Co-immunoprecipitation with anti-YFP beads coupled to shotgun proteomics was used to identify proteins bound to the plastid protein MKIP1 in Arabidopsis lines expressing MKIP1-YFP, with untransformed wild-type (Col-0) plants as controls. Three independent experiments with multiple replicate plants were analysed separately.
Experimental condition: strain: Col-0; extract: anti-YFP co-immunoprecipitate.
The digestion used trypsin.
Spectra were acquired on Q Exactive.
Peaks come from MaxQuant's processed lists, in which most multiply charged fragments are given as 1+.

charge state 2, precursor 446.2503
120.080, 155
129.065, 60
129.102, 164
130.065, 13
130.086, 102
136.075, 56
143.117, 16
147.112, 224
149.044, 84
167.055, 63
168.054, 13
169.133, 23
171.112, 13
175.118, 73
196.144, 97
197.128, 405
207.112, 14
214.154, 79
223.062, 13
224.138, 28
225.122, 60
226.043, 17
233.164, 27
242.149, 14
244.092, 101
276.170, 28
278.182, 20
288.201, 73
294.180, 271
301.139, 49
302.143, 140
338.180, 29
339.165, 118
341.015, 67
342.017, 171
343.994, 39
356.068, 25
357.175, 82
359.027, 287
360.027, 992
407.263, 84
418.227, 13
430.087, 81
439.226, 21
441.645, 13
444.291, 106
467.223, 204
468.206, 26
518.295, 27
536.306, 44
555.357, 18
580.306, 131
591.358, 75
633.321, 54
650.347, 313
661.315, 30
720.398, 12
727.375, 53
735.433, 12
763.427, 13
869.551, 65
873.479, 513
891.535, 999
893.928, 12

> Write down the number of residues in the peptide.
7 amino acid residues.

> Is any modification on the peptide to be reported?
The answer is no.

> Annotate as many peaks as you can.
120.08 imm. F; 129.10 y1-H2O; 130.09 y1-NH3; 147.11 y1; 214.15 a2; 224.14 b2-H2O; 225.12 b2-NH3; 242.15 b2; 276.17 y2-H2O; 294.18 y2; 338.18 b3-H2O; 339.17 b3-NH3; 357.18 internal INE; 407.26 y3; 467.22 b4-H2O; 468.21 b4-NH3; 518.30 y4-H2O; 536.31 y4; 580.31 b5-H2O; 633.32 y5-NH3; 650.35 y5; 727.38 b6-H2O; 763.43 y6

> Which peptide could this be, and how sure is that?
QINELFK
Assignment confidence: 0.99